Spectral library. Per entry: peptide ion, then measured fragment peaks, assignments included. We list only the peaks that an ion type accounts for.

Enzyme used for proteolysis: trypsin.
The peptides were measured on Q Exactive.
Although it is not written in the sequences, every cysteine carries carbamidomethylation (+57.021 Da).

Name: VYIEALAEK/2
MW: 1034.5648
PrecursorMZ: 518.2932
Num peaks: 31
72.082 62 imm(V)
84.081 4 imm(K-NH3)
86.097 29 imm(L/I)
102.055 2 imm(E)
129.102 7 y1-H2O
130.087 4 y1-NH3
136.076 100 imm(Y)
147.113 7 y1
157.134 2 internal AL-CO
173.092 2 internal EA-CO
185.128 5 internal AL
201.087 6 internal EA
215.139 5 internal IE-CO
235.144 67 a2
243.134 9 internal IE
256.166 2 internal ALA
258.144 7 y2-H2O
263.139 23 b2
276.155 8 y2
296.162 3 internal IEA-H2O
314.171 19 internal IEA
347.193 17 y3
385.209 9 internal EALA
427.257 3 internal IEAL
460.278 7 y4
477.236 3 internal YIEA
531.315 14 y5
642.346 3 y6-H2O
660.356 18 y6
773.440 32 y7
936.503 8 y8
Confidence: almost certain, 99%